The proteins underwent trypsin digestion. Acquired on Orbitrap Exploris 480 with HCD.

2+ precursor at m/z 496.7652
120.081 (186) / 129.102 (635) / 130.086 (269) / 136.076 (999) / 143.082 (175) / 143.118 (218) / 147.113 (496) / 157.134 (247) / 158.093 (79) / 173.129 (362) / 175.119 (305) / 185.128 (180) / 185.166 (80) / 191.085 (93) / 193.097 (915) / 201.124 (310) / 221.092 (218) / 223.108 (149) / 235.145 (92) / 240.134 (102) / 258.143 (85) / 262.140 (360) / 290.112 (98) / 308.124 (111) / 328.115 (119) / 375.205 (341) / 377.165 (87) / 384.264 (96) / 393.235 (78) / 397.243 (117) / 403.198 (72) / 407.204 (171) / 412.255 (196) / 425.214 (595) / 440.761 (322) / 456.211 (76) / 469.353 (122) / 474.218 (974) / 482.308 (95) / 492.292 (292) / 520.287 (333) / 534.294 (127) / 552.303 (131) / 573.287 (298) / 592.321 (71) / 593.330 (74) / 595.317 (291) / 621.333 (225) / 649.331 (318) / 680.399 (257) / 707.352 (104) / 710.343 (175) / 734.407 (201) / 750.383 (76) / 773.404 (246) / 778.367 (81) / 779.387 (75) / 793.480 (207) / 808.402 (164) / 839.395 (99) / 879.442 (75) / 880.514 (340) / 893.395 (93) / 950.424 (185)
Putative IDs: {"LATGGAFPMK": "strong, 90%"}
Modifications: none
Theoretical neutral mass: 991.5161 Da
Intensity explained: 18%
Backbone bonds with an ion: 5 of 9
Precursor neutral mass: 991.516 Da
Residues whose order the peaks leave open: G4-F7, P8-M9
Fragment ions:
120.08  Imm-F
129.10  y1-H2O
130.09  y1-NH3
147.11  y1
157.13  a2
185.13  b2
375.21  y3
707.35  y7
808.40  y8
879.44  y9